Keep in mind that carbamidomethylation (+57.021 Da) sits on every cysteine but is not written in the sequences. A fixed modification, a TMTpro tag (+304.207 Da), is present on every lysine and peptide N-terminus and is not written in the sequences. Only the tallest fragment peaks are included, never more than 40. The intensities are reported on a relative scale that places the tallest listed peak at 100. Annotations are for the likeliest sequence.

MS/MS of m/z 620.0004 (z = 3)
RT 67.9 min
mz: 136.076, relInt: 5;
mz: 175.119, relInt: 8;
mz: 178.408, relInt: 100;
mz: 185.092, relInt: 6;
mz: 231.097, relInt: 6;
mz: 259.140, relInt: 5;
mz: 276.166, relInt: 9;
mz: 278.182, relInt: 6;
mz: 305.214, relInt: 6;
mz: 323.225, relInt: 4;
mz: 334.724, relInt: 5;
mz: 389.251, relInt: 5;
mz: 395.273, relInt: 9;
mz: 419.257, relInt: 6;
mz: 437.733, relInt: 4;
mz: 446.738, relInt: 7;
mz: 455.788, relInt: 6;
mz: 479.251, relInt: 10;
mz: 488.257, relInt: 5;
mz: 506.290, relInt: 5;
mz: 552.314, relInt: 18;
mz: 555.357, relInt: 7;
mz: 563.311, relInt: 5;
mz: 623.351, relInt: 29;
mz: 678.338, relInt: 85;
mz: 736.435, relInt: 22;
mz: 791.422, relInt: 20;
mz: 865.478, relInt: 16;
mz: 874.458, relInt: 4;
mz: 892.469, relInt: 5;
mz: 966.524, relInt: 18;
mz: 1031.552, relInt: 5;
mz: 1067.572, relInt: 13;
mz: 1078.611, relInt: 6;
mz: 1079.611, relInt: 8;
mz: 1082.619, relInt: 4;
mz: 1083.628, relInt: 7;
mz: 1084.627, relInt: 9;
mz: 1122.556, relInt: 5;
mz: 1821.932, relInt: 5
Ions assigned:
ion	m/z
imm(Y)	136.076
y1	175.119
int TE	231.097
y2-NH3	259.140
y2	276.166
cleaved tag	305.214
y3	389.251
b1	419.257
b2	506.290
y4	552.314
b3	563.311
y5	623.351
b4	678.338
y6	736.435
b5	791.422
y7	865.478
b6-H2O	874.458
b6	892.469
y8	966.524
y9	1067.572
b8	1122.556
Candidate: NSGDITTELAYLTR (confident)
Mods: only the fixed ones | Molecular formula: C74[13C]7H133N19[15N]2O28 | Calculated mass: 1856.9804 Da | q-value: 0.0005 | Measured neutral mass: 1856.979 Da | Order not shown by the fragments: none

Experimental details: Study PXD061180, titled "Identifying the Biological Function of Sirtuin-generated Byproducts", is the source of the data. Origin (species): Homo sapiens. Experimental condition: strain: HCT116; material: cell lysate; extract: soluble fraction after 48-58 °C heat gradient; multiplexed treatments: water control, O-acetyl-ADP-ribose, ADP-ribose, nicotinamide, NAD, AMP (1 mM each). Protease: trypsin. MS2 spectra: HCD, acquired on Orbitrap Fusion Lumos.